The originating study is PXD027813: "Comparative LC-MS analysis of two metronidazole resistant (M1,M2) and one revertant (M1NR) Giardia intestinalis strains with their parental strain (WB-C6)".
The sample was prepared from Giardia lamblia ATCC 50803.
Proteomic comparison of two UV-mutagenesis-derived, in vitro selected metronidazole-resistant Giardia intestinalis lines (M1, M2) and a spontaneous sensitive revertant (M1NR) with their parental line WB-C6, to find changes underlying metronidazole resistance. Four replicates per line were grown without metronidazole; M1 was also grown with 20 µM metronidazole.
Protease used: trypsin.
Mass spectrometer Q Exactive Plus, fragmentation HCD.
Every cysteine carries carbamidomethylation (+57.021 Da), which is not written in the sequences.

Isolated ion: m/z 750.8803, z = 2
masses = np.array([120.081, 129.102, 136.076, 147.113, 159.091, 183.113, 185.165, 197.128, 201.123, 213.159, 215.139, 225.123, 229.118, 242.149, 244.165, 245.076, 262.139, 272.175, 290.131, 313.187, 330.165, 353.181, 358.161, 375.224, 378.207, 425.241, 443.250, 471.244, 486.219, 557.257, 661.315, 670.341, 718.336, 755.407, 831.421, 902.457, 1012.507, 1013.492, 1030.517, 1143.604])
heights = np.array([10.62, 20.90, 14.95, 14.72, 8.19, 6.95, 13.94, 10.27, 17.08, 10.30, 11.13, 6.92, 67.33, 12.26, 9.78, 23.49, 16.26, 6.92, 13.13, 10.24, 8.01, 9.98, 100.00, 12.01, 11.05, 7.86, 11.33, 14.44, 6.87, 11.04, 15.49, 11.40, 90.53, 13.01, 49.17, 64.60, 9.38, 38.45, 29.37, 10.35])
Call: LDEIQALGGNDLDK
Estimated probability: 0.99
Explained intensity: 79% | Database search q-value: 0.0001
Explained peaks:
358.161 → b3
718.336 → y7
229.118 → b2
902.457 → y9
831.421 → y8
1013.492 → y10-NH3
1030.517 → y10
245.076 → int. DE
129.102 → y1-H2O
201.123 → a2
262.139 → y2
661.315 → y6
147.113 → y1
471.244 → b4
242.149 → int. IQ
375.224 → y3
670.341 → b6
443.250 → a4
1143.604 → y11
313.187 → int. IQA
1012.507 → y10-H2O
330.165 → a3
486.219 → int. DEIQ